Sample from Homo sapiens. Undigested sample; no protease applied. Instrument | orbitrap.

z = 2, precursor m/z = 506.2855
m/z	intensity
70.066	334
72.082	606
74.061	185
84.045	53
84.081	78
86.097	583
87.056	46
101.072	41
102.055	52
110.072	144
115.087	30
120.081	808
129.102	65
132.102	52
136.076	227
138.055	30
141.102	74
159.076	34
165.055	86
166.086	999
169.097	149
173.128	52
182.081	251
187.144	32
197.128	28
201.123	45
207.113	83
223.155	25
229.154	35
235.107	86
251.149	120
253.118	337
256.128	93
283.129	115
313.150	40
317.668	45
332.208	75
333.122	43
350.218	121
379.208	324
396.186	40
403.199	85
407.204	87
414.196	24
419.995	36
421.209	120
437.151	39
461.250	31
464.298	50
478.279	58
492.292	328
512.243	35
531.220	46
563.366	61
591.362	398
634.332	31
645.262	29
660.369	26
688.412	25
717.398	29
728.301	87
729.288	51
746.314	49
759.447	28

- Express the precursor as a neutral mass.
  1010.556 Da, obtained as 2 × (m/z − 1.00728).

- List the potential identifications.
  * IQHLVPASF [98%]

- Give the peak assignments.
  y1 = 166.086, y2 = 253.118, y4 = 421.209, b3 = 379.208, b4 = 492.292, b5 = 591.362, b6 = 688.412, b7 = 759.447, y2-H2O = 235.107, y4-H2O = 403.199, a4 = 464.298, a5 = 563.366, int(PA-CO) = 141.102, int(AS) = 159.076, int(PA) = 169.097, int(VP) = 197.128, int(HL-CO) = 223.155, int(HL) = 251.149, int(PAS) = 256.128, int(HLV) = 350.218, int(QHLV) = 478.279, P immonium = 70.066, V immonium = 72.082, Q-NH3 immonium = 84.045, L/I immonium = 86.097, Q immonium = 101.072, H immonium = 110.072, F immonium = 120.081